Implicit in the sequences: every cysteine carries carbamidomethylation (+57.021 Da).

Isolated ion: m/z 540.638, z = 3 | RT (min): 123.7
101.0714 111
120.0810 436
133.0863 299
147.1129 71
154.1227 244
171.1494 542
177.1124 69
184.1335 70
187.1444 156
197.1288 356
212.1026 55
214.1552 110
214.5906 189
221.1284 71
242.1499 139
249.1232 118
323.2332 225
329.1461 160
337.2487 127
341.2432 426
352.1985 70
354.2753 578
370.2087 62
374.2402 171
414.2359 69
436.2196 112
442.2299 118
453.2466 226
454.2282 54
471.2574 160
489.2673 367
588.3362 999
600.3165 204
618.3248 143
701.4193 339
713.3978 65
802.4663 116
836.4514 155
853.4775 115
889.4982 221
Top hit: QLQTFLSTLVDNIK (confident)
Modifications: none
Formula: C73H122N18O23
Theoretical neutral mass: 1618.8930 Da
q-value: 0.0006
Annotated peaks: 147.1129: y1, 374.2402: y3, 489.2673: y4, 588.3362: y5, 701.4193: y6, 802.4663: y7, 889.4982: y8, 242.1499: b2, 370.2087: b3, 471.2574: b4, 618.3248: b5, 352.1985: b3-H2O, 453.2466: b4-H2O, 454.2282: b4-NH3, 600.3165: b5-H2O, 713.3978: b6-H2O, 101.0714: a1, 214.1552: a2, 221.1284: internal TF-CO, 249.1232: internal TF, 329.1461: internal VDN, 442.2299: internal LVDN, 120.0810: imm(F)

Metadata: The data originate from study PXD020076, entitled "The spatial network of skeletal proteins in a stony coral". The specimen is from Stylophora pistillata. Sample details: material: skeleton (cleaned skeletal powder); treatment: BS3 cross-linking; extract: EDTA-soluble skeletal organic matrix. Enzyme: trypsin. MS instrument: Q Exactive HF.